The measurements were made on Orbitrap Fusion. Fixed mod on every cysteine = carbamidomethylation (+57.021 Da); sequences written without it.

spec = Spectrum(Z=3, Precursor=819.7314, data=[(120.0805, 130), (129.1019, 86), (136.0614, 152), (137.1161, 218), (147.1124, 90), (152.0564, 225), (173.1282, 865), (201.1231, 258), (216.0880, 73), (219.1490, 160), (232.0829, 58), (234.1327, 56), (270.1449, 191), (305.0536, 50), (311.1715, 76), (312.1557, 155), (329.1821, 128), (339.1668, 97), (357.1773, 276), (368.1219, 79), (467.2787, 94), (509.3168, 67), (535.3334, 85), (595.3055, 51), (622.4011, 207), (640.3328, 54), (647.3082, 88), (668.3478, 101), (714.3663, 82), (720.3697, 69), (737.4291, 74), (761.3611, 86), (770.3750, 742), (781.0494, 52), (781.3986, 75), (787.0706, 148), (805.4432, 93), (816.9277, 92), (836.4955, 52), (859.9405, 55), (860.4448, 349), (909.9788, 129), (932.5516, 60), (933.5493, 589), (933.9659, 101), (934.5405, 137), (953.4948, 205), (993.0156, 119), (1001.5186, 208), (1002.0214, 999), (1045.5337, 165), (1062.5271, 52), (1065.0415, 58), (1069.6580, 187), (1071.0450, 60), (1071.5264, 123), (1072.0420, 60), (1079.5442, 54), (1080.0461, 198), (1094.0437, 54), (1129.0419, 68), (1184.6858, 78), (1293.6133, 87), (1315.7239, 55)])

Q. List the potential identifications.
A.
* SIS(ph)SPSVSSETMDK(+8)PVDLSTR(+10)K(+8): 90%
* SISS(ph)PSVSSETMDK(+8)PVDLSTR(+10)K(+8): 5%

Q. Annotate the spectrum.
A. y1-H2O 137.1161; a2 173.1282; b2 201.1231; b3-H3PO4 270.1449; int. PVD 312.1557; b4-H3PO4 357.1773; b3 368.1219; y8²⁺ 467.2787; y4 509.3168; y9²⁺ 535.3334; y5 622.4011; b7-H3PO4 640.3328; y6 737.4291; precursor-H3PO4³⁺ 787.0706; y14²⁺ 816.9277; y7 836.4955; y15²⁺ 860.4448; y16²⁺ 909.9788; y8 933.5493; y8 M+1 934.5405; y17²⁺ 953.4948; y18-H2O²⁺ 993.0156; y18²⁺ 1002.0214; y19²⁺ 1045.5337; y9 1069.6580; y20-H3PO4²⁺ 1080.0461; y20²⁺ 1129.0419; y10 1184.6858; y11 1315.7239

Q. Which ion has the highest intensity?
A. At m/z 1002.0214 the ion is y18²⁺, which denotes the last 18 residues (PSVSSETMDKPVDLSTRK), charge 2+.